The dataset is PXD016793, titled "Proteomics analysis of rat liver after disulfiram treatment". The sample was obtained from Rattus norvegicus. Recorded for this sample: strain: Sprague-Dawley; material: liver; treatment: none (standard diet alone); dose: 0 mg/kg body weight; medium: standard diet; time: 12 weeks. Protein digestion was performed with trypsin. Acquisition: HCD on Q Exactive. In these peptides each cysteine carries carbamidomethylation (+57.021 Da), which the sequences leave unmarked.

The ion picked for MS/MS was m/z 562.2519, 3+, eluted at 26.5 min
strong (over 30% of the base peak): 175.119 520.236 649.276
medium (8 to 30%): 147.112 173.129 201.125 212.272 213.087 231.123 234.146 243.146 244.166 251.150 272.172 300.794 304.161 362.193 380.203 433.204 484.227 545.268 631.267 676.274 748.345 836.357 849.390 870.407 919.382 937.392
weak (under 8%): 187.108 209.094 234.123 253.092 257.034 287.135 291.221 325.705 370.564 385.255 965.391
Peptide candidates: {"NKHPDEDTVESEER": "high"}
Elemental formula: C67H105N21O30; Precursor mass error: +0.1 ppm; Explained intensity: 64%; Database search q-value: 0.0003; Measured neutral mass: 1683.734 Da; Order not fixed by the main ion series: N1-K2, P4-D7
Annotation: [(173.129, "int. TV-CO"), (175.119, "y(1)"), (201.125, "int. TV"), (213.087, "int. PD"), (243.146, "b(2)"), (287.135, "y(2)-NH3"), (304.161, "y(2)"), (362.193, "b(3)-H2O"), (380.203, "b(3)"), (433.204, "y(3)"), (520.236, "y(4)"), (631.267, "y(5)-H2O"), (649.276, "y(5)"), (748.345, "y(6)"), (836.357, "b(7)"), (849.390, "y(7)"), (919.382, "b(8)-H2O"), (937.392, "b(8)")]